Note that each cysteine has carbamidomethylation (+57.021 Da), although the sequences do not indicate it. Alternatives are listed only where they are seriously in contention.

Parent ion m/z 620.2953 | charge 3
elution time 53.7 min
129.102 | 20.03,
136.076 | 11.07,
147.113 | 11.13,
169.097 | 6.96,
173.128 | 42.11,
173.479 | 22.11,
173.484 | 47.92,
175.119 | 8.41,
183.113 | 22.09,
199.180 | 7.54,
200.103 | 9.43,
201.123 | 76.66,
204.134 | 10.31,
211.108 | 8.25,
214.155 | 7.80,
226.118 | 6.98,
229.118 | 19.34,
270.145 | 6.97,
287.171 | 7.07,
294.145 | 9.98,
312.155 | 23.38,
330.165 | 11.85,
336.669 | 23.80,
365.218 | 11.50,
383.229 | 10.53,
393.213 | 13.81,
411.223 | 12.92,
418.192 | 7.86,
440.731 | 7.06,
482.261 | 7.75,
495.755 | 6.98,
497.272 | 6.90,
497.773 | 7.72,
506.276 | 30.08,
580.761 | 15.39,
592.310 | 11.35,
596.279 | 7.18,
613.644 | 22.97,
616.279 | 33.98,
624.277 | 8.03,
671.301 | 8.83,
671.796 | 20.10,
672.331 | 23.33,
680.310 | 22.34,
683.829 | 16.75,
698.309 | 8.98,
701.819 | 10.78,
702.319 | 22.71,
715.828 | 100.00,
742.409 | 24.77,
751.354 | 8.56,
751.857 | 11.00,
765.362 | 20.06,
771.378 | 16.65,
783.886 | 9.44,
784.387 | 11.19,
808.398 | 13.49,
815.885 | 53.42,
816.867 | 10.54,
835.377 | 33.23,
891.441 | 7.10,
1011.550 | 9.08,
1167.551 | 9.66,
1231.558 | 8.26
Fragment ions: y1-H2O+ (129.102), y1+ (147.113), int. AQ (200.103), a2+ (201.123), y2+ (204.134), b2-H2O+ (211.108), b2+ (229.118), y3-CH4SO+ (287.171), b3-H2O+ (312.155), b3+ (330.165), b4-H2O+ (411.223), y7++ (418.192), b5-H2O+ (482.261), y10++ (580.761), y11++ (616.279), y5+ (624.277), y12-H2O++ (671.301), y12-NH3++ (671.796), y12++ (680.310), y13-CH4SO++ (683.829), y13++ (715.828), y14++ (765.362), y7-CH4SO+ (771.378), y15-CH4SO++ (783.886), y15-CH4SO++ M+1 (784.387), y15++ (815.885), y7+ (835.377), y11-CH4SO+ (1167.551), y11+ (1231.558)
Likeliest peptide: EVTVAQATSHPNWSM[Oxidation]GK (prob. 0.99)
PTMs: oxidation on M15; Precursor mass error: -2.1 ppm; Share of listed intensity explained: 55%; Backbone bonds with an ion: 10 of 16; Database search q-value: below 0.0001; Source protein: 1-deoxy-D-xylulose-5-phosphate reductoisomerase (CHLRE_12g546050v5, A0A2K3D6J2); Protein positions: 244-260; Precursor neutral mass: 1857.864 Da

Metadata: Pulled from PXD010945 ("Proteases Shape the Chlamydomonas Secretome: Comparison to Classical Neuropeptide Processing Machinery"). Sample organism: Chlamydomonas reinhardtii. Experimental condition: material: soluble secretome of mating gametes; extract: SDS-PAGE gel slice, tryptic digest. The protease used was trypsin. Instrument: Orbitrap Fusion; fragmentation: HCD.